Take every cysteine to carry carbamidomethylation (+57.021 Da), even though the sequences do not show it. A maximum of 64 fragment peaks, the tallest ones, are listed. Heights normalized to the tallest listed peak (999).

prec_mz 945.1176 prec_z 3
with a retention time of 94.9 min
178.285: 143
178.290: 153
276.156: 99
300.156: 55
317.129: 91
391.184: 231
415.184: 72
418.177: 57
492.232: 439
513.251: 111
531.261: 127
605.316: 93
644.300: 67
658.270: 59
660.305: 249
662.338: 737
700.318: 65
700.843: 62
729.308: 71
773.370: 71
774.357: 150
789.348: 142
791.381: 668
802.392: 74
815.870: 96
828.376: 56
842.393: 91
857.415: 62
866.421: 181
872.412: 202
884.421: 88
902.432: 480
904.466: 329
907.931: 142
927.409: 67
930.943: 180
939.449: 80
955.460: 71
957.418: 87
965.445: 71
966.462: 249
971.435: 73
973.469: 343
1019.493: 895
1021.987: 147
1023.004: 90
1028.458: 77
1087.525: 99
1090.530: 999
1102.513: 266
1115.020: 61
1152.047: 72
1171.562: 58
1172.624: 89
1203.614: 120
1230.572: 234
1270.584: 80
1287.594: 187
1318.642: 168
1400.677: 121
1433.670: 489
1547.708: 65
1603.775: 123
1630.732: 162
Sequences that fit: not identified

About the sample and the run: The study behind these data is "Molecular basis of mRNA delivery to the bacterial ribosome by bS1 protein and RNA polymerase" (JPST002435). The sample under study is from Escherichia coli. Whole-cell cross-linking of E. coli, RpoB pull-down, digestion, peptide size-exclusion chromatography fractionation; LC-MS/MS on Orbitrap Fusion Lumos. enzyme=trypsin. Instrument: Orbitrap Fusion Lumos; fragmentation: HCD.